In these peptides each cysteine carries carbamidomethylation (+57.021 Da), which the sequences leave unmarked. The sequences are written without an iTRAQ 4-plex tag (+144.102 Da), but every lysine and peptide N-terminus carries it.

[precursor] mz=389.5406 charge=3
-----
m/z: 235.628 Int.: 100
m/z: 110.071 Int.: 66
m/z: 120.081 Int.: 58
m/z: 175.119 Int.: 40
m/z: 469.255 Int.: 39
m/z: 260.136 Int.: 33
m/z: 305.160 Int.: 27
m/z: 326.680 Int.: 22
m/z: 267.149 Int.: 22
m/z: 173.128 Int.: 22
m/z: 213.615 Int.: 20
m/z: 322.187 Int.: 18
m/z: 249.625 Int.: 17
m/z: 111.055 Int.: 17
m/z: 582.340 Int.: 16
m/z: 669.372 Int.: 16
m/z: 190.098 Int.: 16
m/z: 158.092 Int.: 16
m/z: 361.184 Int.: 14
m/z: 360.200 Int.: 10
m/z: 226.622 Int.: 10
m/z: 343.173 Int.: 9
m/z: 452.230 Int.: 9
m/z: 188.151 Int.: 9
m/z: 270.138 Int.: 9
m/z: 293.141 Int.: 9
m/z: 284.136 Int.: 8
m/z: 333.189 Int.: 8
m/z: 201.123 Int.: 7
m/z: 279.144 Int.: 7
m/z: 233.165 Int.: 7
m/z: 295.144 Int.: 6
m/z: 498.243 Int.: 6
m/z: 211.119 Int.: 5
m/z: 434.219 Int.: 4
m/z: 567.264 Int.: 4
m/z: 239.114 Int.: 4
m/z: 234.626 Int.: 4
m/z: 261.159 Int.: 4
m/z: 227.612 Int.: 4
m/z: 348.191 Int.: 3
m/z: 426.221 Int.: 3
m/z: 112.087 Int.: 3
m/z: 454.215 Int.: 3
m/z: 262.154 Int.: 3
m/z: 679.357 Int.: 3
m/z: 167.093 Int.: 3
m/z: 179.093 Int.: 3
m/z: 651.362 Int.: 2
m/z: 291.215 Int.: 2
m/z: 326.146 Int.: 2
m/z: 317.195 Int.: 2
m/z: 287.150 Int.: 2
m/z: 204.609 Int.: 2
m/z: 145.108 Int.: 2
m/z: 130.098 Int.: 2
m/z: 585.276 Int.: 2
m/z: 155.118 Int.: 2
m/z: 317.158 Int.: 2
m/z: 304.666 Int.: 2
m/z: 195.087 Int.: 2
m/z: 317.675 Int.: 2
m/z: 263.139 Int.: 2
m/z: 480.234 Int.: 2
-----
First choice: DTHSLFFR
Confidence in the match: near certain
Also possible: none
Monoisotopic mass: 1165.6002 Da; Precursor error: -0.2 ppm; Matched intensity: 68%; Bonds covered: 7 of 7; From protein: Dolichyl-diphosphooligosaccharide--protein glycosyltransferase 48 kDa subunit (Ddost, O54734); Position in protein: 43-50; Protein's organism: Mus musculus; Neutral mass: 1165.600 Da; Order not shown by the fragments: none
Fragment ions: 110.071 immonium H | 112.087 immonium R-17 | 120.081 immonium F | 145.108 intact tag | 158.092 y1-17 | 173.128 int(SL-28) | 175.119 y1 | 201.123 int(SL) | 211.119 int(TH-28) | 233.165 int(LF-28) | 239.114 int(TH) | 249.625 b3^2+ | 260.136 b1 | 261.159 int(LF) | 267.149 int(FF-28) | 284.136 b4-18^2+ | 293.141 b4^2+ | 295.144 int(FF) | 305.160 y2-17 | 322.187 y2 | 326.146 int(THS) | 326.680 y5-17^2+ | 333.189 a2 | 343.173 b2-18 | 348.191 int(SLF) | 361.184 b2 | 452.230 y3-17 | 469.255 y3 | 480.234 b3-18 | 498.243 b3 | 567.264 b4-18 | 582.340 y4 | 585.276 b4 | 651.362 y5-18 | 669.372 y5

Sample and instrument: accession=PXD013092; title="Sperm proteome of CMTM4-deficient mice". Biological source: Mus musculus. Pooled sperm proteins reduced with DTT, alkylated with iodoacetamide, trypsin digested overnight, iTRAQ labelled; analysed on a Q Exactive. Proteolysis: trypsin. Instrument: Q Exactive.